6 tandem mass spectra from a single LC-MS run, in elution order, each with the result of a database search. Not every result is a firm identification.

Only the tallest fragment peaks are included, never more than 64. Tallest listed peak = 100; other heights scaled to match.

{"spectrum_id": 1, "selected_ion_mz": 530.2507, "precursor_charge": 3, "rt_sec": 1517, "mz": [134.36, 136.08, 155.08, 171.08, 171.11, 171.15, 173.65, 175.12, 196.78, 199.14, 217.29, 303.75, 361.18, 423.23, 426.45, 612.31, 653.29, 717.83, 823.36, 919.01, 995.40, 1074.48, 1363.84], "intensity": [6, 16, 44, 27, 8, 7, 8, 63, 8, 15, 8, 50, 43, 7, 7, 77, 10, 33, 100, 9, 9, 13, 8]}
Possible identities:
  GPP(ox)GLRGDP(ox)GYEGER (35%)
Fragment matches:
823.36  y7
612.31  P(ox)GLRGD internal
175.12  y1
155.08  b2
361.18  y3
717.83  y13^2
171.08  P(ox)G internal
136.08  imm(Y)
653.29  y5
995.40  y9
171.11  GL internal

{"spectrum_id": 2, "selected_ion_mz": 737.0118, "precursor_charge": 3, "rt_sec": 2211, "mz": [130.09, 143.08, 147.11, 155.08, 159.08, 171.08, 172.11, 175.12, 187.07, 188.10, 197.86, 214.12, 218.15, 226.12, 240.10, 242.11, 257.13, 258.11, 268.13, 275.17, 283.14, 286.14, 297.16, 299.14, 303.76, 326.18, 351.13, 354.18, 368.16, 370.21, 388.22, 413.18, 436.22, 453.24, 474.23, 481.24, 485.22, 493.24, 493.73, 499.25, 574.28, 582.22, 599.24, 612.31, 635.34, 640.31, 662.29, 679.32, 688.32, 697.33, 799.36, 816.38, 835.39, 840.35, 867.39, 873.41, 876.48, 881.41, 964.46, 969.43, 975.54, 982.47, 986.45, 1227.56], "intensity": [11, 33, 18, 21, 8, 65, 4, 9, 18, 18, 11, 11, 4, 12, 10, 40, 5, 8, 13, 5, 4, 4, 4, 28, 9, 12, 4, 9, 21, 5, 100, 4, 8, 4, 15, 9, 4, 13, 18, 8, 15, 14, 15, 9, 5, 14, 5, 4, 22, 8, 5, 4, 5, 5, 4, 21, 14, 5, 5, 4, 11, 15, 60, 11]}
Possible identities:
  GEVGPP(ox)GPAGFP(ox)GAP(ox)GQNGEP(ox)GAK (65%)
Fragment matches:
388.22  y4
171.08  P(ox)G internal
986.45  y10
242.11  P(ox)GA internal
143.08  P(ox)G-28 internal
299.14  P(ox)GQ internal
688.32  y7
155.08  GP internal
873.41  y9
493.73  y10^2
187.07  b2
147.11  y1
982.47  b11
574.28  y6
599.24  P(ox)GQNGE internal
493.24  PP(ox)GPAG internal
268.13  b3-18
226.12  GPA internal
1227.56  y13
130.09  y1-17
499.25  y5-18
436.22  PP(ox)GPA internal
159.08  a2
835.39  b10
370.21  y4-18
964.46  b11-18
275.17  y3
799.36  y8-17
969.43  y10-17
218.15  y2
286.14  b3
283.14  GPAG internal
413.18  P(ox)GQN internal
485.22  y10-17^2
816.38  y8

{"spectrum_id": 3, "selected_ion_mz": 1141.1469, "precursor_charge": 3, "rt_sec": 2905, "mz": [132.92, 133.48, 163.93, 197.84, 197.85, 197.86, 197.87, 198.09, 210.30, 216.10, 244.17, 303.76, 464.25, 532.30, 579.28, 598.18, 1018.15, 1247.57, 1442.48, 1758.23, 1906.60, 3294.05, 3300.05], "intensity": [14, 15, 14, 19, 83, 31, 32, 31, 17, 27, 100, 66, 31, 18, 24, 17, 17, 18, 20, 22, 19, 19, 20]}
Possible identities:
  GGTEPPSSSEMDDNSLSPEAC(cam)YEC(cam)KIN(deam)GYPK as its M+1 isotope (60%)
Fragment matches:
244.17  y2
464.25  y4
198.09  b3-18
216.10  b3
579.28  y5

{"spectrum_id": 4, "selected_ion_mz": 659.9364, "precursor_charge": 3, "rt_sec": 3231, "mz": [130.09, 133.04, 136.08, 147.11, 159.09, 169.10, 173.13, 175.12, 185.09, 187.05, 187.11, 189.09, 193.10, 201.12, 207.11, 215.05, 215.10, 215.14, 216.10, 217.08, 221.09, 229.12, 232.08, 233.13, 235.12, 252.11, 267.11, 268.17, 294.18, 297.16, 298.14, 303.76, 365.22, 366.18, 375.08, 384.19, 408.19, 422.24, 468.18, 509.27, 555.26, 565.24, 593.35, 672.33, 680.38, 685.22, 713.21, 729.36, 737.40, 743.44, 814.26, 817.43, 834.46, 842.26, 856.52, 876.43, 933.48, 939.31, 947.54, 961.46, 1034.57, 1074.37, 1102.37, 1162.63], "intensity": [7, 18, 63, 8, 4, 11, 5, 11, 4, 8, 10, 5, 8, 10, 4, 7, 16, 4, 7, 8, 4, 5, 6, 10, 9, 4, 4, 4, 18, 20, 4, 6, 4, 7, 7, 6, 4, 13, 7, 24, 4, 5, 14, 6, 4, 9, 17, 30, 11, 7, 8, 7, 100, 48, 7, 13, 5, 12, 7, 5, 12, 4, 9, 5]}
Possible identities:
  C(pyrocam)AC(cam)SNHEPYFGYSGAFK (75%)
Fragment matches:
136.08  imm(Y)
842.26  b7
729.36  y7
509.27  y5
294.18  y2
133.04  imm(C(cam))
713.21  b6
876.43  y8
422.24  y4
939.31  b8
1102.37  b9
685.22  a6
147.11  y1
814.26  a7
187.05  a2
193.10  GY-28 internal
375.08  b3
215.05  b2
130.09  y1-17
468.18  SNHE internal
216.10  SGA internal
672.33  y6
232.08  AC(cam) internal
267.11  HE internal
1074.37  a9
365.22  y3
252.11  NH internal
221.09  GY internal

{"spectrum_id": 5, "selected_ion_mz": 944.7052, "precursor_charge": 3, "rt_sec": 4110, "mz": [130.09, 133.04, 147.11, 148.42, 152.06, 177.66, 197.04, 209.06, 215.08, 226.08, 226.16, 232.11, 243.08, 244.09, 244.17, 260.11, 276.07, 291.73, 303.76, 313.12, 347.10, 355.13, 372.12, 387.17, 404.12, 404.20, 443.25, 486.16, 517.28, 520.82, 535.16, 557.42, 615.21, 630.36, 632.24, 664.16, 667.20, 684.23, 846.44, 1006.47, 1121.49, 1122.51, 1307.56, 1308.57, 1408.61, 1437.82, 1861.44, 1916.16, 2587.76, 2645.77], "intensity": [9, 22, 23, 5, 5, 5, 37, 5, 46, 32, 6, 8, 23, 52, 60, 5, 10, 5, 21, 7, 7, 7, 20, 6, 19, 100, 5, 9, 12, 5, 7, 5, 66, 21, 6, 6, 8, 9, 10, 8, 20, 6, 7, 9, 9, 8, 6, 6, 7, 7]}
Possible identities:
  C(pyrocam)VENEC(cam)VC(cam)DAGFTGEDC(cam)SELIC(cam)PK (75%)
Fragment matches:
404.20  y3
615.21  b5
244.17  y2
244.09  EN internal
215.08  a2
226.08  EN-18 internal
243.08  b2
147.11  y1
133.04  imm(C(cam))
630.36  y5
372.12  b3
1121.49  y9
404.12  NEC(cam) internal
517.28  y4
276.07  C(cam)D internal
846.44  y7
130.09  y1-17
486.16  b4
1408.61  y12
1308.57  y11+i
1006.47  y8
232.11  C(cam)V-28 internal
347.10  C(cam)DA internal
535.16  C(cam)VC(cam)D internal
1307.56  y11
226.16  y2-18
387.17  y3-17
443.25  SELI internal
260.11  C(cam)V internal

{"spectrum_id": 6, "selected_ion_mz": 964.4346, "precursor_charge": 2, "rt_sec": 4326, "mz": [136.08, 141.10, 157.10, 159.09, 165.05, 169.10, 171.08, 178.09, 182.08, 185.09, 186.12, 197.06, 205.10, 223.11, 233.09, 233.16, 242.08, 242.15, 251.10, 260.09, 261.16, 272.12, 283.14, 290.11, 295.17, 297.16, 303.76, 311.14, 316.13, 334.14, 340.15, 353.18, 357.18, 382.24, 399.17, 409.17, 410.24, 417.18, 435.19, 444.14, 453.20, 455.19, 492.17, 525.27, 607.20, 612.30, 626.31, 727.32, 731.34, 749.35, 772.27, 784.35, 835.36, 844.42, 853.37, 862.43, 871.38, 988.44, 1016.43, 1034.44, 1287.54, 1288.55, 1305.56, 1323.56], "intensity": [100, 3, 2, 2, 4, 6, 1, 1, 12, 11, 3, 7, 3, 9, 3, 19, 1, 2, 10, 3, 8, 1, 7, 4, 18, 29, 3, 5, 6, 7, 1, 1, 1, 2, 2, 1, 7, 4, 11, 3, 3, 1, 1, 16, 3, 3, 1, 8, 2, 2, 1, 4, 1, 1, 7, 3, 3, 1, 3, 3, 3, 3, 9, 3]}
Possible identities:
  YSTTPAQLDSDGSYFLY (90%)
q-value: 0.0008
Stretches of unproven order: Y1-S2, P5-Q7, D9-S13, Y14-F15
Fragment matches:
136.08  imm(Y)
297.16  PAQ internal
233.16  FL-28 internal
295.17  y2
525.27  PAQLD internal
182.08  y1
435.19  b4-18
251.10  b2
1305.56  b13-18
223.11  a2
261.16  FL internal
410.24  PAQL internal
334.14  b3-18
283.14  YF-28 internal
169.10  PA internal
311.14  YF internal
233.09  b2-18
1323.56  b13
453.20  b4
612.30  PAQLDS internal
260.09  SDG internal
862.43  b8
141.10  PA-28 internal
242.15  QL internal
749.35  b7
731.34  b7-18
357.18  QLD internal
455.19  GSYF internal
844.42  b8-18
242.08  SDG-18 internal

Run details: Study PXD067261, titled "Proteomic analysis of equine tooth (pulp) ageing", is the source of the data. The biological source of the sample is Equus caballus. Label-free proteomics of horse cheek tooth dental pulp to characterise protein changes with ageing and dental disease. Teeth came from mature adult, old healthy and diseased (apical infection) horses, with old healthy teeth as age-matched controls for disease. Conditions of this sample: material: dental pulp of cheek tooth; extract: guanidine hydrochloride extract. Peptides were produced with trypsin as the protease. Acquisition instrument: Q Exactive HF.